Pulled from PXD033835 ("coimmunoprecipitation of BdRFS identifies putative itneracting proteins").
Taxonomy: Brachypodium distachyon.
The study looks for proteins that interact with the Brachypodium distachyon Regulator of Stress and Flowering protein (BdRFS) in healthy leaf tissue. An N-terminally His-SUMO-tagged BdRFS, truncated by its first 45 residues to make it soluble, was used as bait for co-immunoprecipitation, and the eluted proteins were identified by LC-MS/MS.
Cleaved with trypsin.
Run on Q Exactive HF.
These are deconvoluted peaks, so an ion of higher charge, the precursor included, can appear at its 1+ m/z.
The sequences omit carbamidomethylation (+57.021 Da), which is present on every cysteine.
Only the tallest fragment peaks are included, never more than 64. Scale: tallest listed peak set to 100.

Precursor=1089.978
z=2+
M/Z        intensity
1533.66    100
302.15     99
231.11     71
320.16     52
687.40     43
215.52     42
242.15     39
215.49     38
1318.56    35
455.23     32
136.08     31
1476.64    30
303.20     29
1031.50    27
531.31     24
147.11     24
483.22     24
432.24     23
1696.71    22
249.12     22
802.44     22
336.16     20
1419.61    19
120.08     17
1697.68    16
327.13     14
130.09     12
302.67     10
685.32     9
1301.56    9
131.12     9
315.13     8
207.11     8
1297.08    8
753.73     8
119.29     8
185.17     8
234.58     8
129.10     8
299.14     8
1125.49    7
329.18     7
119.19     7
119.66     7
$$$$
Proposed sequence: FTAYYGGTGS(fo)DGGDDGVVEGVK, probability 0.85; something unlisted, probability 0.15
Chemical formula: C94H135N23O37
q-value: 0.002
Organism: Brachypodium distachyon
Observed mass: 2177.941 Da
Fragment ions:
1533.66  y17
302.15  b3-18
231.11  b2-18
320.16  b3
687.40  y7
1318.56  y14
455.23  a4
136.08  Y immonium
1476.64  y16
303.20  y3
1031.50  y11
531.31  y5
147.11  y1
483.22  b4
432.24  y4
1696.71  y18
249.12  b2
802.44  y8
336.16  int TAY
1419.61  y15
120.08  F immonium
327.13  int YY
130.09  y1-17
1301.56  y14-17
129.10  y1-18
299.14  int YY-28